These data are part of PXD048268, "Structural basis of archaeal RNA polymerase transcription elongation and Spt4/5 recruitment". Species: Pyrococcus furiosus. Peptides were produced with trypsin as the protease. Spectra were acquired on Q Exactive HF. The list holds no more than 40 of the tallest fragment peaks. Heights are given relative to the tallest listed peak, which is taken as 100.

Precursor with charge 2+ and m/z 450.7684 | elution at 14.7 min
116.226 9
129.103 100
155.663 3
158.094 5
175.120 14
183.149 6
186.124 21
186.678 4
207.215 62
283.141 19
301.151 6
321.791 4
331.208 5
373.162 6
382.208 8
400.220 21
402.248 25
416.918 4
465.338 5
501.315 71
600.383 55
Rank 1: DGKVVAVGR (confident, 99%)
Molecular formula: C38H69N13O12 | Calculated mass: 899.5189 Da | Backbone bonds with an ion: 5 of 8 | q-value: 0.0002 | Protein: PUA domain-containing protein (PF0071, Q8U4L1) | Precursor neutral mass: 899.522 Da | Stretches of unproven order: D1-K3, V7-G8
Assignments: y1-NH3+ 158.094, y1+ 175.120, int GK 186.124, b3-H2O+ 283.141, b3+ 301.151, y3+ 331.208, b4-H2O+ 382.208, b4+ 400.220, y4+ 402.248, y5+ 501.315, y6+ 600.383